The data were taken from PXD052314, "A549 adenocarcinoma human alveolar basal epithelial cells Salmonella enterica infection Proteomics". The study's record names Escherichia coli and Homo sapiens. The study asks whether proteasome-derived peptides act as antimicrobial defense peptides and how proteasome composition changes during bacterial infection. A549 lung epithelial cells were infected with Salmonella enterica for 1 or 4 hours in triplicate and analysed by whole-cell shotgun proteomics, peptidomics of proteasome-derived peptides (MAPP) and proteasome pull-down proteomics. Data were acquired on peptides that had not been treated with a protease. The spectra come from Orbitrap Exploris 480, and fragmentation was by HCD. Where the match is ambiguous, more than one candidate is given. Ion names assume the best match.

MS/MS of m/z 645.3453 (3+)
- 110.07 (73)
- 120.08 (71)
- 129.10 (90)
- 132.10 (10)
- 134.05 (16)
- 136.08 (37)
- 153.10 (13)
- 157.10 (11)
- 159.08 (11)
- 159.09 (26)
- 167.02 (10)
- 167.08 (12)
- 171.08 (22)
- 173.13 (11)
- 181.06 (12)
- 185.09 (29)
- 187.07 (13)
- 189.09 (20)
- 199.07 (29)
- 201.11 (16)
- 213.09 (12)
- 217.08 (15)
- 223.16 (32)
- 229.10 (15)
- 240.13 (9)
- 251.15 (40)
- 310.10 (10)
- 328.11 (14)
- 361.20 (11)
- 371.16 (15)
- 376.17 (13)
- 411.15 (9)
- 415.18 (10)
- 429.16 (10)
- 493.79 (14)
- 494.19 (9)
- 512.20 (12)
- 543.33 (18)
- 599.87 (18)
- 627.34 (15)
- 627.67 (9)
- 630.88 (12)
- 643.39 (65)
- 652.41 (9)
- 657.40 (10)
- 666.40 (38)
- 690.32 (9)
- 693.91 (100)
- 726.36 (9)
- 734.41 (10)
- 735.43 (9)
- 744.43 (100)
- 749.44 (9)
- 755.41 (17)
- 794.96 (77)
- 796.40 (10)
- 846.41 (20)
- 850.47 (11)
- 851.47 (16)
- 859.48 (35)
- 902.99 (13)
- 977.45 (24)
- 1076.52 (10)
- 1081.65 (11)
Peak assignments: 493.79 y8++; 543.33 y9++; 599.87 y10++; 643.39 y11++; 693.91 y12++; 794.96 y14++; 859.48 y15++; 902.99 y16++; 217.08 b2+; 735.43 y13-H2O++; 850.47 y15-H2O++; 199.07 b2-H2O+; 328.11 b3-H2O+; 429.16 b4-H2O+; 189.09 a2+
Proposed sequence: ESETTTSLVLERSLNRV
ID confidence: confident, 99%
Alternative assignments: none close
Molecular formula: C80H140N24O31 | Calculated mass: 1933.0116 Da | Error: +1.3 ppm | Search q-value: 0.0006 | From protein: Single-stranded DNA-binding protein, mitochondrial (SSBP1, Q04837) | Position in protein: 17-33 | Protein's organism: Homo sapiens | Neutral mass: 1933.014 Da | Order not fixed by the main ion series: L10-V17